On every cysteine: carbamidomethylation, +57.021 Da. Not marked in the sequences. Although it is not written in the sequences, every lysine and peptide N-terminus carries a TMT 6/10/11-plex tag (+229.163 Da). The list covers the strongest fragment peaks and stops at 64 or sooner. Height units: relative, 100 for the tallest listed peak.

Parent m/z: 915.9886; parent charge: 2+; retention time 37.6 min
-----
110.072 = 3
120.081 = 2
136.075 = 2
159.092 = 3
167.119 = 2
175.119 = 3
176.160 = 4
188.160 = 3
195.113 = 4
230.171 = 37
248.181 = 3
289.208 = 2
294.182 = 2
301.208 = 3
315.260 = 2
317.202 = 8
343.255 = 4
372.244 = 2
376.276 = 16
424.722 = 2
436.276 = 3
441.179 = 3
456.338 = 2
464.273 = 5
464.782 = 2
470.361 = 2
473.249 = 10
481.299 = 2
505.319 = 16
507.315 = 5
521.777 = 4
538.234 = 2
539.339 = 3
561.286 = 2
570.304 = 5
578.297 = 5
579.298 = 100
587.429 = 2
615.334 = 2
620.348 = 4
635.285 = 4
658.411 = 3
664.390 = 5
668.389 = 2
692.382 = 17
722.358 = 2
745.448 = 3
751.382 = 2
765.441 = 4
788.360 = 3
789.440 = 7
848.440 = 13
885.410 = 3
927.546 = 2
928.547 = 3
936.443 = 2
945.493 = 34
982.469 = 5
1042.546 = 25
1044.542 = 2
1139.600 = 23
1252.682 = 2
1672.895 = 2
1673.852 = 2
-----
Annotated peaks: immonium F at 120.081, int(PP-CO) at 167.119, int(PP) at 195.113, tag ion at 230.171, a1 at 289.208, b1 at 317.202, y1 at 376.276, a2 at 436.276, int(PPMD) at 441.179, b2 at 464.273, y6++ at 473.249, y2 at 505.319, y7++ at 521.777, int(PPPMD) at 538.234, b3-H2O at 561.286, y8++ at 570.304, b3 at 579.298, y3 at 620.348, int(PPPPMD) at 635.285, a4 at 664.390, b4 at 692.382, y4 at 751.382, b5 at 789.440, y5 at 848.440, y6 at 945.493, y7 at 1042.546, y8 at 1139.600, y9 at 1252.682
Candidates:
* SFDIPPPPMDEK (confidence 99%)
PTMs: only the fixed ones
Formula: C78[13C]8H133N15[15N]2O24S
Calculated monoisotopic mass: 1829.9639 Da
Error: -0.7 ppm
Backbone bonds with an ion: 11 of 11
Protein match: Phosphoglycerate mutase 2 (PGAM2, P15259)
Residues: 118-129
Organism: Homo sapiens

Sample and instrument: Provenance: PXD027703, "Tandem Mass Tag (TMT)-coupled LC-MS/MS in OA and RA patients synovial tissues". The sample was sourced from Homo sapiens. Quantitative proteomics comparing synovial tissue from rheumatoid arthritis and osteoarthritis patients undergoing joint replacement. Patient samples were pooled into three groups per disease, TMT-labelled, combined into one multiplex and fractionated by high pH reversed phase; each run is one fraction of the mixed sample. Synovial tissue lysed in SDT buffer (SDS, Tris, DTT), trypsin digestion, TMT labelling, high pH reversed-phase fractionation into fractions, LC-MS/MS on Q Exactive. The sample: run type: fraction series; material: synovial tissue; mixed groups: rheumatoid arthritis pools and osteoarthritis pools; extract: high pH reversed-phase peptide fraction. The protease here was trypsin. Run on Q Exactive, fragmented with HCD.